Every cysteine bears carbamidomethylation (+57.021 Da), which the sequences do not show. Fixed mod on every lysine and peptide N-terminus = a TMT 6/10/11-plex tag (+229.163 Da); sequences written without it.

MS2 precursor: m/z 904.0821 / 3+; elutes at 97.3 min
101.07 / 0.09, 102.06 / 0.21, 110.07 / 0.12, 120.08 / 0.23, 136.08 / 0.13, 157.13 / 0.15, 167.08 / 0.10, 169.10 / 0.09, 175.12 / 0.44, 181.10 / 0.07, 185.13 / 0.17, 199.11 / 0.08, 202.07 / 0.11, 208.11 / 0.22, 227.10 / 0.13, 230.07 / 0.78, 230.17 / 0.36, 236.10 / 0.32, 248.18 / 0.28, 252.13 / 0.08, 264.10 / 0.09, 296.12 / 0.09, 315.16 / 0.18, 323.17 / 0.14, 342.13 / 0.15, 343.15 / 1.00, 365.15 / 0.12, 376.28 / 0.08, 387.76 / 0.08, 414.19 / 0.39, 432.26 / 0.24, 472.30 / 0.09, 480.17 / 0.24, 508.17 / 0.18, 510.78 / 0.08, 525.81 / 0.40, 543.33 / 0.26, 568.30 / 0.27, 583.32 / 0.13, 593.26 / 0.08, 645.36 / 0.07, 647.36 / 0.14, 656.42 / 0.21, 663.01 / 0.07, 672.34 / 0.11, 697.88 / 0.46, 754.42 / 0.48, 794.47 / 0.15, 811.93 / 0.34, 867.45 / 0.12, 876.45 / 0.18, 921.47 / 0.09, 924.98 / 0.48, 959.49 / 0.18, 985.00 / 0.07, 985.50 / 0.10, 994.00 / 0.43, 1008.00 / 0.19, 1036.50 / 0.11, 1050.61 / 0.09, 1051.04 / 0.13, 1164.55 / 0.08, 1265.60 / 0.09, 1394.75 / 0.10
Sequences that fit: unassigned
Measured neutral mass: 2709.224 Da

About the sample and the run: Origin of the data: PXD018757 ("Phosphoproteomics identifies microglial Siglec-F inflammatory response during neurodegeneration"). The specimen is from Mus musculus. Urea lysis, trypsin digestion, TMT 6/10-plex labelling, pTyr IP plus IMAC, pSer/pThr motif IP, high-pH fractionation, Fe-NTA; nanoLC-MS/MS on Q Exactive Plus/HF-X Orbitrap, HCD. Digestion enzyme: trypsin. Fragmentation used: HCD.